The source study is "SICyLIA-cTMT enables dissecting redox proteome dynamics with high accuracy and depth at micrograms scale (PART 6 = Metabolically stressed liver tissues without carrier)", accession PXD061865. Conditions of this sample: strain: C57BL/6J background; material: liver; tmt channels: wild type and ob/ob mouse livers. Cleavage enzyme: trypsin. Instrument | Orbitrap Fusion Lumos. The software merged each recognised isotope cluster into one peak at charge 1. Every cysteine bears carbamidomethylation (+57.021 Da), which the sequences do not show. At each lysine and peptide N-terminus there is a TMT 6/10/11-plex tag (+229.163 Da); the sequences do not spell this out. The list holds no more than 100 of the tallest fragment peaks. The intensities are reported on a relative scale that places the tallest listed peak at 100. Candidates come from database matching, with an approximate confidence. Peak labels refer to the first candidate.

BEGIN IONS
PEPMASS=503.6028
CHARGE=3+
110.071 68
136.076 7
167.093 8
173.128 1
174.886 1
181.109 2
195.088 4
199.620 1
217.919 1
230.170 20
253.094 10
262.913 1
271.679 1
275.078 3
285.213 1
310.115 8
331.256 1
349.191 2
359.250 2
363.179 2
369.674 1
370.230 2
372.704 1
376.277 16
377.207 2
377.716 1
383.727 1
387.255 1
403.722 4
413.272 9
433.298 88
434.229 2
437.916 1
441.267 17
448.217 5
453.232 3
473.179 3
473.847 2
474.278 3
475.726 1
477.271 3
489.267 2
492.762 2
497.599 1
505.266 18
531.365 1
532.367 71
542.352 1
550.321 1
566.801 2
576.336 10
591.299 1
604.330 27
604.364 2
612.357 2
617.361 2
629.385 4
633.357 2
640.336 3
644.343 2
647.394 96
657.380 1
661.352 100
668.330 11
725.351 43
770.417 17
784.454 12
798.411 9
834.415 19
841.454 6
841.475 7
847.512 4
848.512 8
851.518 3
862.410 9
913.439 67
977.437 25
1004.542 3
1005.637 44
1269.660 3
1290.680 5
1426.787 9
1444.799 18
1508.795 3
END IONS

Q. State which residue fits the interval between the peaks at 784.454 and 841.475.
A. The separation is 57.021, consistent with glycine (G) at residue mass 57.021.

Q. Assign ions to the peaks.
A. Imm-H (110.071), Imm-Y (136.076), internal-GH-CO (167.093), internal-GH (195.088), intact tag (230.170), internal-HD (253.094), internal-GHD (310.115), y1-NH3 (359.250), b2-CH4SO (370.230), y1 (376.277), b1 (377.207), y5-H2O++ (383.727), y2 (433.298), b2 (434.229), b3-CH4SO (441.267), internal-YGHD (473.179), a3 (477.271), precursor-H2O+++ (497.599), b3 (505.266), y3 (532.367), y9++ (566.801), b4-CH4SO (604.330), y4-H2O (629.385), a4 (640.336), y4 (647.394), b5-CH4SO (661.352), b4 (668.330), b5 (725.351), y5 (784.454), b6-CH4SO (798.411), a6 (834.415), y6 (841.475), b6 (862.410), b7-CH4SO (913.439), b7 (977.437), y7 (1004.542), precursor (1508.795)

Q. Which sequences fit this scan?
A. M(+15.99)GAYGHDVGK
Conf.: 99%
Competing matches: none found

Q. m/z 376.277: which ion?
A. m/z 376.277, ion y1, the last residue (K), charge 1+.

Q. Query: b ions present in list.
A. b1, b2, b3, b4, b5, b6 and b7.